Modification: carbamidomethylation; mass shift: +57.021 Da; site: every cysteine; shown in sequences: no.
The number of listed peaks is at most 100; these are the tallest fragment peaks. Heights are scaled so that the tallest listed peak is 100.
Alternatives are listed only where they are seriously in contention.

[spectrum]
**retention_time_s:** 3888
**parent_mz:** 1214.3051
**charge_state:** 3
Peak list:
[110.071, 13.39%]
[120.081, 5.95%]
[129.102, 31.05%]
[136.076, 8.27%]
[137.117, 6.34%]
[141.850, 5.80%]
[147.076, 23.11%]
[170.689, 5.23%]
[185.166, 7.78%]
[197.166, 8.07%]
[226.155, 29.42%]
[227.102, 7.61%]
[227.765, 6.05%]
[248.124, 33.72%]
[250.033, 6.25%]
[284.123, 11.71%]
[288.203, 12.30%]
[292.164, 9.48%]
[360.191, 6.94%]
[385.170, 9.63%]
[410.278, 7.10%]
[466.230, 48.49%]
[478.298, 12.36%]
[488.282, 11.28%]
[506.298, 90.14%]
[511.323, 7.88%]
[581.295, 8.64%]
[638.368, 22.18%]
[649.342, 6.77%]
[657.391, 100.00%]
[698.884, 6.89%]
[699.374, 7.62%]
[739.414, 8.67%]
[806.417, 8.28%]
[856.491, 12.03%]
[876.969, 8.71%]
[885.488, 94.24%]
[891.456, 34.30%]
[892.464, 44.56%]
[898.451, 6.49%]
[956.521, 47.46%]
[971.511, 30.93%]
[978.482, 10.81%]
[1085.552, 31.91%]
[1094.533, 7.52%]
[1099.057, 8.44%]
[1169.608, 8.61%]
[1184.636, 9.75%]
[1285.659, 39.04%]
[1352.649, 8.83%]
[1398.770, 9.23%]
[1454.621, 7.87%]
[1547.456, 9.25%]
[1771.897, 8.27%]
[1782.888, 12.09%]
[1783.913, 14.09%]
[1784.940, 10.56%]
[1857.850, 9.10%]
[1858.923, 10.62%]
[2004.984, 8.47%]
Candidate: KYTLPPGVDPTQVSSSLSPEGTLTVEAPMPKLATQ at M+1
ID confidence: 90%
PTMs: none
Elemental formula: C161H263N39O54S
Explained intensity: 68%
Bonds covered: 16 of 34
Source protein: Heat shock protein beta-1 (HSPB1, P04792)
Residues: 141-175
Order taken from the database: K1-Y2, T3-L4, P5-V8, P10-T11, S14-T22, P28-M29, P30-A33
Interpreted peaks: Y immonium 136.076, y1 147.076, internal-PK 226.155, internal-PE 227.102, y2 248.124, internal-PEG 284.123, b2 292.164, internal-PEGT 385.170, internal-PKLA 410.278, internal-PPGVD 466.230, a4 478.298, b4-H2O 488.282, b4 506.298, internal-PKLAT 511.323, internal-PMPKLA 638.368, b12++ 649.342, y6 657.391, b13++ 698.884, b7-H2O 739.414, b8 856.491, b17-H2O++ 876.969, y8 885.488, y9 956.521, b9 971.511, y10 1085.552, b11 1169.608, y11 1184.636, y12 1285.659, y13 1398.770

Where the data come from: Material from Homo sapiens was analysed. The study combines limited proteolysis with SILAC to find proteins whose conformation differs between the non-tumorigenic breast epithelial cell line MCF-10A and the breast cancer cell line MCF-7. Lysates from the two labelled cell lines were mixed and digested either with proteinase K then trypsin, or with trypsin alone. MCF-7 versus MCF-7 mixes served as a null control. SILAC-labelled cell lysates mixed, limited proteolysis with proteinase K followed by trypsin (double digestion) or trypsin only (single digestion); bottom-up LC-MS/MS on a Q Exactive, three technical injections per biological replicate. Fragmentation mode: HCD.